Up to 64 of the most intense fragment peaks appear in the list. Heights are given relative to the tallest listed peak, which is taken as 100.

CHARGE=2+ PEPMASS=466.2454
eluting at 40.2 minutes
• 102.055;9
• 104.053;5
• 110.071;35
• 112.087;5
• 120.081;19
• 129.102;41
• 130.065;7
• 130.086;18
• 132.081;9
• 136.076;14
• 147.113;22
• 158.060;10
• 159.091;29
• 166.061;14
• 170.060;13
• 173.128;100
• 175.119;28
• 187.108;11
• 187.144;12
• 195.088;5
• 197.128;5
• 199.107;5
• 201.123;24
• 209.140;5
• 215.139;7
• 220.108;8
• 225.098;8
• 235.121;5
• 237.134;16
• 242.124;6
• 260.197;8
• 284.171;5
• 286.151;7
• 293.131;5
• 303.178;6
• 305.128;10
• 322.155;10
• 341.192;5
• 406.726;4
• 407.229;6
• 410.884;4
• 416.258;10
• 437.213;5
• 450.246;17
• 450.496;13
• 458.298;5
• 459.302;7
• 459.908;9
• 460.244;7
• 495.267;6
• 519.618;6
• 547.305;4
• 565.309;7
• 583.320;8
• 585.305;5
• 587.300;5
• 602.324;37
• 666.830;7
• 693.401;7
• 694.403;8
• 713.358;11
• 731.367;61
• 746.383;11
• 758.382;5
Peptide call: SLEGELQR - 0.98
PTMs: none
Chemical formula: C38H66N12O15
Calculated mass: 930.4771 Da
Mass error: -0.9 ppm
Explained intensity: 36%
Backbone bonds with an ion: 5 of 7
Peak identities:
• 102.055;9 [immonium E]
• 104.053;5 [?]
• 110.071;35 [?]
• 112.087;5 [immonium R-17]
• 120.081;19 [?]
• 129.102;41 [?]
• 130.065;7 [?]
• 130.086;18 [?]
• 132.081;9 [?]
• 136.076;14 [?]
• 147.113;22 [?]
• 158.060;10 [?]
• 159.091;29 [?]
• 166.061;14 [?]
• 170.060;13 [?]
• 173.128;100 [a2]
• 175.119;28 [y1]
• 187.108;11 [?]
• 187.144;12 [?]
• 195.088;5 [?]
• 197.128;5 [?]
• 199.107;5 [?]
• 201.123;24 [b2]
• 209.140;5 [?]
• 215.139;7 [?]
• 220.108;8 [?]
• 225.098;8 [?]
• 235.121;5 [?]
• 237.134;16 [?]
• 242.124;6 [?]
• 260.197;8 [?]
• 284.171;5 [?]
• 286.151;7 [y2-17]
• 293.131;5 [?]
• 303.178;6 [y2]
• 305.128;10 [?]
• 322.155;10 [?]
• 341.192;5 [?]
• 406.726;4 [?]
• 407.229;6 [?]
• 410.884;4 [?]
• 416.258;10 [y3]
• 437.213;5 [?]
• 450.246;17 [?]
• 450.496;13 [?]
• 458.298;5 [?]
• 459.302;7 [?]
• 459.908;9 [?]
• 460.244;7 [?]
• 495.267;6 [?]
• 519.618;6 [?]
• 547.305;4 [?]
• 565.309;7 [?]
• 583.320;8 [?]
• 585.305;5 [?]
• 587.300;5 [?]
• 602.324;37 [y5]
• 666.830;7 [?]
• 693.401;7 [?]
• 694.403;8 [?]
• 713.358;11 [y6-18]
• 731.367;61 [y6]
• 746.383;11 [?]
• 758.382;5 [?]

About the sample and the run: Taxon: Homo sapiens. Experimental condition: strain: VCaP; material: prostate cancer cell line. Digestion: trypsin. Acquisition: HCD on Q Exactive Plus.